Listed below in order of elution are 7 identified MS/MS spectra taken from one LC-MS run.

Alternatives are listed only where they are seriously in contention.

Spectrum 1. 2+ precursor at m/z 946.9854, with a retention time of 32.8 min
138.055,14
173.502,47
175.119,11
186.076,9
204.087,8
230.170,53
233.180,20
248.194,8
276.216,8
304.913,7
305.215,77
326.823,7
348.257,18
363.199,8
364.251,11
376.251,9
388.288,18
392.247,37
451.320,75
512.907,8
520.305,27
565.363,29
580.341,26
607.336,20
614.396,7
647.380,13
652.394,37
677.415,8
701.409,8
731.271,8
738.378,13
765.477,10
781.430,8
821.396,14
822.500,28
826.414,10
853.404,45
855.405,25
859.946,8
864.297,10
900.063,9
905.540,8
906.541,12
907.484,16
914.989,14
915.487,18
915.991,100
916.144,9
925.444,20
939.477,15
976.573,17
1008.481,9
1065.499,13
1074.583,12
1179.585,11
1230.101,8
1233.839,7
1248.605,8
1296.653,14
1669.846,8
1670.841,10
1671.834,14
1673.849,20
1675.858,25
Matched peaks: 305.22 [intact tag]; 451.32 [y1]; 853.40 [b5]; 652.39 [y3]; 392.25 [b1]; 565.36 [y2]; 822.50 [y5]; 520.31 [b2]; 607.34 [b3]; 915.49 [precursor-64^2 iso1]; 976.57 [y7-64]; 914.99 [precursor-64^2]; 738.38 [b4]; 364.25 [a1]; 765.48 [y4]; 905.54 [y6-64]
Assignment: (tmtpro)-SQSMDAM(ox)GLSNK(tmtpro)
Probability: 0.99

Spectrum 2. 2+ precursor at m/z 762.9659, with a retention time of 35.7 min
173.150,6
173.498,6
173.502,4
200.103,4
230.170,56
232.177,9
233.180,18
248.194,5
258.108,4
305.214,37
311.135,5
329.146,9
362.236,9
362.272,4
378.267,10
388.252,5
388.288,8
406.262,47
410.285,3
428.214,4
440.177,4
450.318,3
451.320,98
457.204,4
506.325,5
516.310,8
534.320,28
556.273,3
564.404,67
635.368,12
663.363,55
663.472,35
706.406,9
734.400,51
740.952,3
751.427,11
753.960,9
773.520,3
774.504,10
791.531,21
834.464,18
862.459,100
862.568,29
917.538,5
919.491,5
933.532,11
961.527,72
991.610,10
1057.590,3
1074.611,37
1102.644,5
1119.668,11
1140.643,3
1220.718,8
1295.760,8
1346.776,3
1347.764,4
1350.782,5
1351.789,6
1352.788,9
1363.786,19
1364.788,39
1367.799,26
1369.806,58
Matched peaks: 862.46 [b5]; 451.32 [y1]; 961.53 [b6]; 564.40 [y2]; 663.36 [b3]; 734.40 [b4]; 406.26 [b1]; 305.21 [intact tag]; 1074.61 [b7]; 663.47 [y3]; 862.57 [y5]; 534.32 [b2]; 791.53 [y4]; 834.46 [a5]; 635.37 [a3]; 1119.67 [y7]; 933.53 [a6]; 378.27 [a1]; 991.61 [y6]; 774.50 [y4-17]; 329.15 [QEA internal]; 706.41 [a4]; 753.96 [precursor-18^2]; 516.31 [b2-18]; 506.33 [a2]; 1102.64 [y7-17]; 311.14 [QEA-18 internal]; 457.20 [QEAQ internal]; 258.11 [QE internal]; 200.10 [AQ internal]; 428.21 [EAQV internal]; 1057.59 [b7-17]; 773.52 [y4-18]
Assignment: (tmtpro)-TQEAQVLK(tmtpro)
Probability: 0.99

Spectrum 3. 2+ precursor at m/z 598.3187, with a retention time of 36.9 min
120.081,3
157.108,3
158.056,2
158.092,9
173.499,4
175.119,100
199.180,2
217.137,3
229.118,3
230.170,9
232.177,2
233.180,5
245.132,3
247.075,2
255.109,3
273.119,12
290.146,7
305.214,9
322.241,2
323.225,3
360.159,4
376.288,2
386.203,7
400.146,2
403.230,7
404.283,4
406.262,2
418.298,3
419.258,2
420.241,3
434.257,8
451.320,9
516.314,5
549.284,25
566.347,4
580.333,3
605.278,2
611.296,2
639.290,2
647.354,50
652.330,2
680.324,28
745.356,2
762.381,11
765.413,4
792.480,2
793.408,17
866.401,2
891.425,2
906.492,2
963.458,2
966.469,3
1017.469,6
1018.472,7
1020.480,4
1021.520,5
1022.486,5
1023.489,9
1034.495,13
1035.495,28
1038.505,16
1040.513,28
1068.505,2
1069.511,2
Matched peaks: 175.12 [y1]; 647.35 [y5]; 680.32 [b3]; 549.28 [b2]; 793.41 [b4]; 273.12 [y2-17]; 762.38 [y6]; 158.09 [y1-17]; 305.21 [intact tag]; 434.26 [b1]; 386.20 [y3-17]; 403.23 [y3]; 290.15 [y2]; 1021.52 [b6]; 516.31 [y4]; 765.41 [a4]; 360.16 [DMI internal]; 245.13 [MI internal]; 157.11 [y1-18]; 229.12 [ID internal]; 217.14 [MI-28 internal]; 652.33 [a3]; 247.08 [DM internal]; 406.26 [a1]; 906.49 [b5]; 745.36 [y6-17]
Assignment: (tmtpro)-EDMIIDR
Probability: 0.99

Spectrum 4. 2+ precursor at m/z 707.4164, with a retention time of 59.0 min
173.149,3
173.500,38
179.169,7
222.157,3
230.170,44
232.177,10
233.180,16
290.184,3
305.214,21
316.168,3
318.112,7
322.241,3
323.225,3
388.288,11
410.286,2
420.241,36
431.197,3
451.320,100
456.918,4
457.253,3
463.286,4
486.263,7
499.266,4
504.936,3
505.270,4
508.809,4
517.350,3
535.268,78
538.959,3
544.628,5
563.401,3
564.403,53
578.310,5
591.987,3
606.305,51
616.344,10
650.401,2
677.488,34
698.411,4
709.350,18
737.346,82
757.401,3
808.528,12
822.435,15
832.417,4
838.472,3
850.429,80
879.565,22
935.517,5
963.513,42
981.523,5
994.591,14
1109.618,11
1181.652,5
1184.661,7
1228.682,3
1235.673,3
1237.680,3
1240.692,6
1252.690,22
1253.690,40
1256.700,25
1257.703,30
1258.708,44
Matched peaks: 451.32 [y1]; 737.35 [b4]; 850.43 [b5]; 535.27 [b2]; 564.40 [y2]; 606.31 [b3]; 963.51 [b6]; 420.24 [b1]; 677.49 [y3]; 879.57 [y5]; 305.21 [intact tag]; 709.35 [a4]; 822.44 [a5]; 994.59 [y6]; 808.53 [y4]; 318.11 [DAM internal]; 578.31 [a3]; 935.52 [a6]; 698.41 [precursor-18^2]; 832.42 [b5-18]; 431.20 [DAML internal]; 316.17 [AML internal]
Assignment: (tmtpro)-DDAMLLK(tmtpro)
Probability: 0.99

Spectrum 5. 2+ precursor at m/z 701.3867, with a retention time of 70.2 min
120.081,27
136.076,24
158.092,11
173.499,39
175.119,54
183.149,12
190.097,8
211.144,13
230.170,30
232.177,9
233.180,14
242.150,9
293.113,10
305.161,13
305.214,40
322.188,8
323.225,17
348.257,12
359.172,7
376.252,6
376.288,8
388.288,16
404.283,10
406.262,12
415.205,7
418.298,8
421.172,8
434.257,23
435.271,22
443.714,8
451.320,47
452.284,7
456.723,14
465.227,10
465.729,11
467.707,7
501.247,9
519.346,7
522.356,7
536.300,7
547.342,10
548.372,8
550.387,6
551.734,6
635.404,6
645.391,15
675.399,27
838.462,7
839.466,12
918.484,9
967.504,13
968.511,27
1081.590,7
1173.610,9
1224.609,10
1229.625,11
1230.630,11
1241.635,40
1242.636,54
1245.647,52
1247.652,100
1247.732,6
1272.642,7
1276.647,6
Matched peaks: 175.12 [y1]; 305.21 [intact tag]; 120.08 [imm(F)]; 675.40 [b3]; 968.51 [y7]; 136.08 [imm(Y)]; 434.26 [b1]; 435.27 [y3]; 967.50 [b5]; 305.16 [y2-17]; 406.26 [a1]; 158.09 [y1-17]; 547.34 [b2]; 322.19 [y2]; 421.17 [QYE internal]; 519.35 [a2]; 838.46 [b4]
Assignment: (tmtpro)-EIQYEIFR
Probability: 0.99

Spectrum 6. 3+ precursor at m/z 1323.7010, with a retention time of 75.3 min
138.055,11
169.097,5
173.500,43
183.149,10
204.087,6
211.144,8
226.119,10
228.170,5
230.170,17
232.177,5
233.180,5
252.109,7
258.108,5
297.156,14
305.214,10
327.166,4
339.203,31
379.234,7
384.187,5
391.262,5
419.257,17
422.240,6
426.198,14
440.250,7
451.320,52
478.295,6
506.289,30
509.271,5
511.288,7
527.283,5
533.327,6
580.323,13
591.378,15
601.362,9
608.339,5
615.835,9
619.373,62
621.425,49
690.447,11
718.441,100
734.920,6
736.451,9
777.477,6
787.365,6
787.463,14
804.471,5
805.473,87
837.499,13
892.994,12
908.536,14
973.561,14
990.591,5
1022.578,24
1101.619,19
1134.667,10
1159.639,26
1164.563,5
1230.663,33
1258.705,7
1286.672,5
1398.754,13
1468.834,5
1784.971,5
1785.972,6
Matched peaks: 718.44 [b4]; 805.47 [b5]; 619.37 [b3]; 451.32 [y1]; 621.43 [y3]; 1230.66 [b9]; 339.20 [PLQ internal]; 506.29 [b2]; 1159.64 [y8]; 1022.58 [y7]; 1101.62 [b8]; 419.26 [b1]; 591.38 [a3]; 908.54 [y6]; 426.20 [PAQE internal]; 787.46 [b5-18]; 297.16 [PAQ internal]; 973.56 [b7]; 837.50 [y5]; 1398.75 [b11]; 580.32 [y8^2]; 892.99 [y14^2]; 690.45 [a4]; 183.15 [PL-28 internal]; 305.21 [intact tag]; 226.12 [PQ internal]; 601.36 [b3-18]; 736.45 [y4]; 211.14 [PL internal]; 379.23 [PAPL internal]; 252.11 [HN internal]; 1258.71 [y9]; 440.25 [PLQT internal]; 511.29 [PLQTA internal]; 478.30 [a2]; 1785.97 [y14 iso1]; 777.48 [a5]; 391.26 [a1]; 608.34 [PAPLQT internal]; 258.11 [QE internal]; 527.28 [PQTTV internal]; 384.19 [SPAQ internal]; 1784.97 [y14]; 169.10 [PA internal]; 327.17 [PQT internal]
Assignment: (tmtpro)-NSLVSPAQEPAPLQTAM(ox)EPQTTVVHNATDGIK(tmtpro)
Probability: 0.99

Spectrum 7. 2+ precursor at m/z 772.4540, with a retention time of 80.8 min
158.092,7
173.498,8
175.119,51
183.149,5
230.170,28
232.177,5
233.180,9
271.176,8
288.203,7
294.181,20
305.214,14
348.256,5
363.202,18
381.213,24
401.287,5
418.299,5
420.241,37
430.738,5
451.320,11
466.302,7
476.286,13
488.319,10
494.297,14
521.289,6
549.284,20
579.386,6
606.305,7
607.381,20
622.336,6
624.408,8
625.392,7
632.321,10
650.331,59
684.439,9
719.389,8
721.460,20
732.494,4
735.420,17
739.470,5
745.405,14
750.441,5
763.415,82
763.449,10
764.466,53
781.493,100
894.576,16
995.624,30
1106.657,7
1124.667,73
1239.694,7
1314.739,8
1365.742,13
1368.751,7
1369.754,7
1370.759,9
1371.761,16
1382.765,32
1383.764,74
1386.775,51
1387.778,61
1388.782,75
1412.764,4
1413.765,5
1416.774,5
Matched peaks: 781.49 [y7]; 763.42 [b4]; 1124.67 [y10]; 650.33 [b3]; 764.47 [y7-17]; 175.12 [y1]; 420.24 [b1]; 995.62 [y9]; 381.21 [PPVS internal]; 294.18 [PPV internal]; 607.38 [PPVSLL internal]; 549.28 [b2]; 735.42 [a4]; 894.58 [y8]; 494.30 [PPVSL internal]; 745.41 [b4-18]; 305.21 [intact tag]; 632.32 [b3-18]; 488.32 [y4]; 763.45 [precursor-18^2]; 684.44 [y6]; 271.18 [y2-17]; 1106.66 [y10-18]; 288.20 [y2]; 158.09 [y1-17]; 622.34 [a3]; 521.29 [a2]; 401.29 [y3]
Assignment: (tmtpro)-DETIPPVSLLR
Probability: 0.99

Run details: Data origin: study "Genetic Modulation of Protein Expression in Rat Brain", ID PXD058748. Species: Rattus norvegicus. Sample details: material: whole brain. The digesting enzyme was trypsin. Acquisition details: instrument Orbitrap Fusion, fragmentation HCD.